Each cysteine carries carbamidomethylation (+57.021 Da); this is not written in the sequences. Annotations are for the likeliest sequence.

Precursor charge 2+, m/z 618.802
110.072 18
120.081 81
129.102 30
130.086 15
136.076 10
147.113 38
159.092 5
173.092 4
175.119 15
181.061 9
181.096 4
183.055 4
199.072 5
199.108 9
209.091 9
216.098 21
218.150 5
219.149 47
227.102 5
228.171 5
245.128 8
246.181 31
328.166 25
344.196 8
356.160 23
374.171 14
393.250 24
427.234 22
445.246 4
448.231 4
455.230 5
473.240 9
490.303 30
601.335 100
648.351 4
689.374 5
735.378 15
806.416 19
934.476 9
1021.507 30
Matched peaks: 175.119 -> y1+ +R, 448.231 -> y3+ +WS, 648.351 -> y5+ +SL, 735.378 -> y6+ +S, 806.416 -> y7+ +A, 934.476 -> y8+ +Q, 1021.507 -> y9+ +S, 216.098 -> b2+ +SQ, 199.072 -> b2-NH3+, 159.092 -> imm W
Best candidate: SQSQASSLWSR [0.99]
Modifications: none | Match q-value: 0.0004 | Protein: Growth hormone-inducible transmembrane protein-like (LOC118272991, A0A2H1X165) | Order not fixed by the main ion series: S1-Q2, S7-L8, W9-S10

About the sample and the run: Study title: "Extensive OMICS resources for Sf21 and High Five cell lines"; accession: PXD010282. Organisms in this study: Spodoptera frugiperda and Trichoplusia ni. Recorded for this sample: strain: Sf21; material: cells; extract: tryptic peptides, high pH reversed-phase prefractionated; method: MaxQuant Andromeda peak list, HCD FTMS. The protease here was trypsin. These are deconvoluted peaks, so an ion of higher charge, the precursor included, can appear at its 1+ m/z.